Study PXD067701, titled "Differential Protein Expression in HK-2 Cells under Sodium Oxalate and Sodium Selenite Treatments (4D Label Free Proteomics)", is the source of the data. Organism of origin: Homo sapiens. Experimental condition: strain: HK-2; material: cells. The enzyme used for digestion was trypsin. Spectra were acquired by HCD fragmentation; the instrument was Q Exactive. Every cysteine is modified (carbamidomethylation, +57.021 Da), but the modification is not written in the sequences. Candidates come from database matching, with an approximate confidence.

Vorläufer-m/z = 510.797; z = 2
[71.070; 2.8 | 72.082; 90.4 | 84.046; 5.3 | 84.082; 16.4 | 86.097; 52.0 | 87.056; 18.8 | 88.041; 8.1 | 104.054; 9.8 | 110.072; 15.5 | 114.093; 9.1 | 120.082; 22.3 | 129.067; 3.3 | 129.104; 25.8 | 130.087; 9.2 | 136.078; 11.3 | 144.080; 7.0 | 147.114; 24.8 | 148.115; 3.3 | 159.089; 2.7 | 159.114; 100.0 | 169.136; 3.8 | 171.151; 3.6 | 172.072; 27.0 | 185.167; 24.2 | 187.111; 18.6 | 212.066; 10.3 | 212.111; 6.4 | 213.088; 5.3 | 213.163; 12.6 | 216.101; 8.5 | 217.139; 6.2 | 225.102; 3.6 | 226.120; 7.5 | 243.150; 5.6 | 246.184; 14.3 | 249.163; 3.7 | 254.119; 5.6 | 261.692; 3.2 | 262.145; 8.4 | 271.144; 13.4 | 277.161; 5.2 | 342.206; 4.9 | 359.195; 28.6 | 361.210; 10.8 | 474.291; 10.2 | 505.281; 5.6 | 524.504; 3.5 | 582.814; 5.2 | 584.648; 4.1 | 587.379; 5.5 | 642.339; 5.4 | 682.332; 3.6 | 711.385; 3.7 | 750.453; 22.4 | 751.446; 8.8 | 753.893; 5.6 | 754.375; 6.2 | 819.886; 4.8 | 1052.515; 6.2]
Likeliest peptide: NGVYLIDVK (confident, 99%)
Monoisotopic mass: 1019.5651 Da
Intensity explained: 50%
Species: Homo sapiens
Specificity: one end was not made by the enzyme
Residues the ladder does not order: N1-G2
Fragment assignments:
m/z 72.082: V immonium
m/z 84.082: K-NH3 immonium
m/z 86.097: L/I immonium
m/z 87.056: a1
m/z 88.041: D immonium
m/z 129.104: y1-H2O
m/z 130.087: y1-NH3
m/z 136.078: Y immonium
m/z 144.080: a2
m/z 147.114: y1
m/z 148.115: y1 isotope
m/z 172.072: b2
m/z 243.150: a3
m/z 246.184: y2
m/z 254.119: b3-NH3
m/z 271.144: b3
m/z 342.206: LID internal
m/z 361.210: y3
m/z 474.291: y4
m/z 587.379: y5
m/z 750.453: y6